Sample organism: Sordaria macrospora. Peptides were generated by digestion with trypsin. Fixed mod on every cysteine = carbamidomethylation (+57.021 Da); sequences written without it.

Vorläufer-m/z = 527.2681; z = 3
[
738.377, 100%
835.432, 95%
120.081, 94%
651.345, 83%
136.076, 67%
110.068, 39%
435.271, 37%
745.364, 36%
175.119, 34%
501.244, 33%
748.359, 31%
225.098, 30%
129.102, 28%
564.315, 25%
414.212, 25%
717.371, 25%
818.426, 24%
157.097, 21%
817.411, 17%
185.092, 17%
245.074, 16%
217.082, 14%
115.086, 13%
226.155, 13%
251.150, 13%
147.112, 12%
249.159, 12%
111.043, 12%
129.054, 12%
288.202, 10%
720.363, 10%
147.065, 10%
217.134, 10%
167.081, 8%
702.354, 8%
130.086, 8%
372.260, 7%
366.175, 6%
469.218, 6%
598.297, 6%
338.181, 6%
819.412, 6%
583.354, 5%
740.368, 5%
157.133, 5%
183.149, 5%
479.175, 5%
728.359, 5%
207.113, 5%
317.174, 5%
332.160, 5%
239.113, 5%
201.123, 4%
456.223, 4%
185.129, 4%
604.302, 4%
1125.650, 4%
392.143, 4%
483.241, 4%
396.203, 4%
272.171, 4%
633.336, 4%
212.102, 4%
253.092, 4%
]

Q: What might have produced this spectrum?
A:
#1 YLHSPFPSSEFLR (prob. 99%)

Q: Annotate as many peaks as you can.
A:
  738.377 y6+
  835.432 y7+
  120.081 imm F
  651.345 y5+
  136.076 imm Y
  435.271 y3+
  745.364 b6+
  175.119 y1+
  501.244 b4+
  225.098 HS internal
  564.315 y4+
  414.212 b3+
  717.371 a6+
  157.097 SP-CO internal
  817.411 y7-H2O+
  185.092 SP internal
  217.082 SE internal
  251.150 LH internal
  249.159 a2+
  288.202 y2+
  720.363 y6-H2O+
  167.081 SP-H2O internal
  469.218 HSPF internal
  598.297 b5+
  338.181 LHS internal
  317.174 y5-H2O++
  332.160 SPF internal
  456.223 b8-H2O++
  396.203 b3-H2O+
  633.336 y5-H2O+

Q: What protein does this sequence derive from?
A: Trehalose-6-phosphate phosphatase (SMACR_07606, A0A8S9A197), residues 390 to 402.

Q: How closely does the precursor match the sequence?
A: m/z calculated: 527.2683. Resulting error: -0.4 ppm.

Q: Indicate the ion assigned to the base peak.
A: m/z 738.377 corresponds to y6+, i.e. the last 6 residues (SSEFLR), charge 1+.